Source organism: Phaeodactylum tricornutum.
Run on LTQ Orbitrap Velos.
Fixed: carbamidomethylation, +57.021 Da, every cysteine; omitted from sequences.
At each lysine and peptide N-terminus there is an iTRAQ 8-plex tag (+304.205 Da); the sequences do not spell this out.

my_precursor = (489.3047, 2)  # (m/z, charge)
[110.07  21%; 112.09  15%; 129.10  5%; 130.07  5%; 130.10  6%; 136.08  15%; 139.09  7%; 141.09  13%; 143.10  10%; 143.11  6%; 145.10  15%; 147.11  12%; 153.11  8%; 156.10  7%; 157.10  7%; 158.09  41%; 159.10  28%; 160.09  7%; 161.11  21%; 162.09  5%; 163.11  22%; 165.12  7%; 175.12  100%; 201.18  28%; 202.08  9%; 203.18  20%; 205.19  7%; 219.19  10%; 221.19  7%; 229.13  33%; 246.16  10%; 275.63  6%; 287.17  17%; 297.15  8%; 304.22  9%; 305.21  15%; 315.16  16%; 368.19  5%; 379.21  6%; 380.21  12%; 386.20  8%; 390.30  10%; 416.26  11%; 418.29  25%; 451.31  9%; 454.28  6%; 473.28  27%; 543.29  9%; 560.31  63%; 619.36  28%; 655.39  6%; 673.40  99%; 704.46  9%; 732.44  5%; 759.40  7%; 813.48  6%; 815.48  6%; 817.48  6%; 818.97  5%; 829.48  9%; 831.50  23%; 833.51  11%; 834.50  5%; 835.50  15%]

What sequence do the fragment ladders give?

Since the precursor at m/z 489.3047 has charge 2+, its neutral mass is 976.595 Da.

Reading the y ions from the C-terminus, with water plus a proton (19.018) as the start:
y1 175.12: +156.10 = R
y2 246.16: +71.04 = A
y4 416.26: +170.10 = a gap that may be A + V, or G + L/I (this step gives no order)
y5 473.28: +57.02 = G
y6 560.31: +87.03 = S
Intact peptide (MH+) less the final y ion: 417.29 = L/I with the terminal +304.21

b ladder as read from the N-terminus, with a proton (1.007) as the base:
b1 418.29: +417.28 = L/I with the terminal +304.21
b? 619.36: +201.07 = a gap that may be N + S (this step gives no order)
b? 732.44: +113.08 = L/I
Last b ion to MH+ minus water: 227.15 = a gap that may be A + R (this step gives no order)

Joining the ladders at b 619.36 and y 416.26: 57.01 = G

Assigned peptide ISGGLAR, theoretical mass 976.597 Da. The mass differences alone cannot distinguish L from I.

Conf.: 99%
Peak identities:
112.09: immonium R-NH3
158.09: y1-NH3
175.12: y1
202.08: int SGG
229.13: y2-NH3
246.16: y2
305.21: cleaved tag
315.16: int SGGL
390.30: a1
416.26: y4
418.29: b1
473.28: y5
543.29: y6-NH3
560.31: y6
619.36: b4
704.46: a5
732.44: b5